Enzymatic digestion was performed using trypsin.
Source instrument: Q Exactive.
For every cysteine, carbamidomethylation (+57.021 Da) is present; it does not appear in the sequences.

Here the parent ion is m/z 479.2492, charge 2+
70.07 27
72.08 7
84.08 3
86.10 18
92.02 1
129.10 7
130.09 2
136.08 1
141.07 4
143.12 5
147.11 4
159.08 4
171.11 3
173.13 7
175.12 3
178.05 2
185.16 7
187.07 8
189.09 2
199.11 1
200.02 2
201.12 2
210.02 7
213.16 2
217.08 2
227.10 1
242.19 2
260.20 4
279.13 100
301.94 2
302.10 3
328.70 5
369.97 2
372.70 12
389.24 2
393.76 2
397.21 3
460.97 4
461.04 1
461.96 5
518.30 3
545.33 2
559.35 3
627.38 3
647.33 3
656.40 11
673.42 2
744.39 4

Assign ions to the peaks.
P immonium at 70.07, K-NH3 immonium at 84.08, L/I immonium at 86.10, y1-H2O at 129.10, y1-NH3 at 130.09, y1 at 147.11, a2 at 159.08, b2 at 187.07, y2-H2O at 242.19, y2 at 260.20, b3 at 302.10, y6++ at 328.70, y3 at 389.24, int PGLE at 397.21, y5 at 559.35, y6 at 656.40

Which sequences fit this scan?
ADDPGLELK [0.99]

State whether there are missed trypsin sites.
No missed sites.

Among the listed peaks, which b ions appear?
b2 and b3.